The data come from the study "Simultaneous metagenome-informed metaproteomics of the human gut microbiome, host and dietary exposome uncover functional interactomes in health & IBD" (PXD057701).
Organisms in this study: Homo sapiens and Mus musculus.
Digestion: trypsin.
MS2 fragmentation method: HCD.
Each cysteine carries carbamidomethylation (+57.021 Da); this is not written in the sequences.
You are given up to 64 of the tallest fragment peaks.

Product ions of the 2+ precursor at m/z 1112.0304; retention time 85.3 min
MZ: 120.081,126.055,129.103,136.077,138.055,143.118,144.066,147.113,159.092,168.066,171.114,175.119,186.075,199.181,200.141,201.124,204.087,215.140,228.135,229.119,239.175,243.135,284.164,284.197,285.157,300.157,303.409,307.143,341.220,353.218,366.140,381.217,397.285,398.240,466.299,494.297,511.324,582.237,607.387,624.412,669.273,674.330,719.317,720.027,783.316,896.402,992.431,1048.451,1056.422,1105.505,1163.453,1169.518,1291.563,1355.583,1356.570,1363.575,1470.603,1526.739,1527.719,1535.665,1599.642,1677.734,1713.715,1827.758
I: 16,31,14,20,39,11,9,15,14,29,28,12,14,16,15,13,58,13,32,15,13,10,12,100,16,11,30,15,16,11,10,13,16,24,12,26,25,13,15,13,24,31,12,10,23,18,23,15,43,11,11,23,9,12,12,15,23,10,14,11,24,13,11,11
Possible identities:
1. GLIINLEDGEICLNSM(+15.99)QCK (prob. 99%)
Modified residues: oxidation on M16
Formula: C91H155N25O33S3
Monoisotopic mass: 2222.0381 Da
Precursor mass error: +3.7 ppm
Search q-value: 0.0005
Protein match: Colipase (Clps, Q9CQC2)
Taxon: Mus musculus
Neutral mass: 2222.046 Da
Fragment ions:
129.103: y1-H2O
143.118: a2
147.113: y1
171.114: b2
284.197: b3
300.157: internal GEI
307.143: y2
341.220: internal IIN
397.285: b4
494.297: b5-NH3
511.324: b5
582.237: y4
607.387: b6-NH3
624.412: b6
669.273: y5
719.317: y6-CH4SO
783.316: y6
896.402: y7
992.431: y8-CH4SO
1056.422: y8
1169.518: y9
1355.583: y11
1470.603: y12
1599.642: y13